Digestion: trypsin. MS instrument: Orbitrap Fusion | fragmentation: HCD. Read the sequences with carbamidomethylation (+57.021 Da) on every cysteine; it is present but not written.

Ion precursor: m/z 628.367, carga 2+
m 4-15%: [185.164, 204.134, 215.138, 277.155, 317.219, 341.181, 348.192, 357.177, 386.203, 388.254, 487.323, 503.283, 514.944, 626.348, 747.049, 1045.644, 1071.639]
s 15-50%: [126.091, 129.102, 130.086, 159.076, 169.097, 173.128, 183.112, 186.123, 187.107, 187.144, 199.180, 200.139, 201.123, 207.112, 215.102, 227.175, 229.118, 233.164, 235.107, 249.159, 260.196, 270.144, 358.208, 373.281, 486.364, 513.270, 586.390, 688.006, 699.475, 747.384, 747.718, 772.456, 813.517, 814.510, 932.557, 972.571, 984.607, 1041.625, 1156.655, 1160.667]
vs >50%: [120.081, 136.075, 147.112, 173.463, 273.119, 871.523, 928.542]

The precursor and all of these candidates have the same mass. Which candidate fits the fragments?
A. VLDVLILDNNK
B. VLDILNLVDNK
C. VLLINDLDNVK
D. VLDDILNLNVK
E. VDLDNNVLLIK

Result: E, VDLDNNVLLIK. Tally of matched b and y ions: 3 for A, 3 for B, 2 for C, 4 for D and 10 for E.

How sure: 99%
What each peak is:
147.11	y1
260.20	y2
373.28	y3
486.36	y4
699.48	y6
813.52	y7
928.54	y8
1041.63	y9
1156.66	y10
215.10	b2
129.10	y1-18
130.09	y1-17
187.11	a2
Looks chimeric with: TGNIGDIVVAAVK, charge 2, m/z 628.86; its peaks: b2 159.08, b3 273.12, y3 317.22, b4 386.20, y4 388.25, y5 487.32, y6 586.39, y9 871.52, y10 984.61